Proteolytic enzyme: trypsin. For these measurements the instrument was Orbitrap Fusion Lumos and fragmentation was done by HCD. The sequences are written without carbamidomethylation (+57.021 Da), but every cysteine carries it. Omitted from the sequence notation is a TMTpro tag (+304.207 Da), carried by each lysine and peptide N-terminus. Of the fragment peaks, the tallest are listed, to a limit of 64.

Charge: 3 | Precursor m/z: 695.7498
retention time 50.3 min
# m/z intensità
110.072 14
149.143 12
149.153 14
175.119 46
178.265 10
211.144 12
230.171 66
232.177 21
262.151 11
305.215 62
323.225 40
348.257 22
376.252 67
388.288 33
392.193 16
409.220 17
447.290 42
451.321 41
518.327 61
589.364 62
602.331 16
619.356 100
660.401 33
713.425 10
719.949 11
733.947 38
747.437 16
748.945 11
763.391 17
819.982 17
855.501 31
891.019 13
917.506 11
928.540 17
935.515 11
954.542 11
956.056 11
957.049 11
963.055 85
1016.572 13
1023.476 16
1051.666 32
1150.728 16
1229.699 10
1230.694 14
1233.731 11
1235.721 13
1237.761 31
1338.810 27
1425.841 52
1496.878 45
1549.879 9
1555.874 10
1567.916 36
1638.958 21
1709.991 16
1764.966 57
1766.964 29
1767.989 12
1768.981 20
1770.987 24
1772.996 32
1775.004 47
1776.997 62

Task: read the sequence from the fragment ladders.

With a charge of 3+, the precursor at m/z 695.7498 amounts to 2084.228 Da as a neutral molecule.

y ladder as read from the C-terminus, with water plus a proton (19.018) as the base:
y1 175.119: +156.101 = R
y2 262.151: +87.032 = S
y3 409.220: +147.069 = F
y5 619.356: +210.136 = maybe L/I + P; order not shown
y6 1051.666: +432.310 = K(+304.21)
y7 1150.728: +99.062 = V
y8 1237.761: +87.033 = S
y9 1338.810: +101.049 = T
y10 1425.841: +87.031 = S
y11 1496.878: +71.037 = A
y12 1567.916: +71.038 = A
y13 1638.958: +71.042 = A
y14 1709.991: +71.033 = A
Step from the last y ion to MH+: 375.24 = A with the terminal +304.21

b ions, from the N-terminus, starting at a proton (1.007):
b1 376.252: +375.245 = A with the terminal +304.21
b2 447.290: +71.038 = A
b3 518.327: +71.037 = A
b4 589.364: +71.037 = A
b5 660.401: +71.037 = A
b6 747.437: +87.036 = S
b8 935.515: +188.078 = maybe G + M, or S + T; order not shown

So far the sequence reads AAAAASTSVK[210.136 Da]FSR, with masses in place of the unread parts.

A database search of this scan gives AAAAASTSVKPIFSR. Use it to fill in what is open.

PI accounts for the 210.136 gap (calc. 210.137).
The whole peptide comes to 2084.224 Da, against 2084.228 measured.

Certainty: secure, 99%
Ion assignments:
y1+ 175.119
int PI 211.144
y2+ 262.151
tag ion 305.215
a1+ 348.257
b1+ 376.252
y3-NH3+ 392.193
y3+ 409.220
b2+ 447.290
b3+ 518.327
b4+ 589.364
y5-NH3+ 602.331
y5+ 619.356
b5+ 660.401
y10++ 713.425
b10++ 733.947
b6+ 747.437
y11++ 748.945
y13++ 819.982
y14++ 855.501
b8-H2O+ 917.506
b8+ 935.515
b9-H2O+ 1016.572
y6+ 1051.666
y7+ 1150.728
y8+ 1237.761
y9+ 1338.810
y10+ 1425.841
y11+ 1496.878
y12+ 1567.916
y13+ 1638.958
y14+ 1709.991